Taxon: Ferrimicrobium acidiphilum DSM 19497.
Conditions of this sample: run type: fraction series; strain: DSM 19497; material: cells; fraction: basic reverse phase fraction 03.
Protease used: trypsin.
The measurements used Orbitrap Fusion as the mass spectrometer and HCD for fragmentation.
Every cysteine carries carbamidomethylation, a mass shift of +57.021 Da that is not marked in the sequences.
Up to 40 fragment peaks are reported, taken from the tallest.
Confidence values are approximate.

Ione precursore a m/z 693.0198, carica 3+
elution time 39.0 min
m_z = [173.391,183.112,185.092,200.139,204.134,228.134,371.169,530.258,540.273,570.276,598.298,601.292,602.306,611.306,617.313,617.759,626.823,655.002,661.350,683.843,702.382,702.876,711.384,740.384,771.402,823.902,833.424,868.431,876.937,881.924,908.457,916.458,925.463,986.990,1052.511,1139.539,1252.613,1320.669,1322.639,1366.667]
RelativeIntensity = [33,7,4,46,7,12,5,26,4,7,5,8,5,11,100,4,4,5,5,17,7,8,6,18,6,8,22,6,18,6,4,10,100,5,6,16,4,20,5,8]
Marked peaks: 204.134 = y2, 530.258 = y6, 601.292 = y7, 771.402 = y9, 908.457 = y10, 1052.511 = y12, 1139.539 = y13, 570.276 = y13++, 1252.613 = y14, 626.823 = y14++, 1366.667 = y15, 683.843 = y15++, 740.384 = y16++, 833.424 = y17++, 876.937 = y18++, 925.463 = y19++, 617.313 = y19+++, 655.002 = y20+++, 228.134 = b2, 598.298 = b5, 711.384 = b6, 868.431 = y18-NH3++, 916.458 = y19-H2O++, 200.139 = a2, 185.092 = internal PS, 371.169 = internal PSW
Match: NLPSWLNISSGHGLAPGGN[+0.9840]GK, 90%
PTMs: deamidation on N19
Chemical formula: C91H141N27O29
Monoisotopic mass: 2076.0389 Da
Mass error: -0.6 ppm
Protein: Ycf48-like protein (hcf1364, A0A0D8FQT2)
Location: 578-598
Organism: Ferrimicrobium acidiphilum
Precursor neutral mass: 2076.038 Da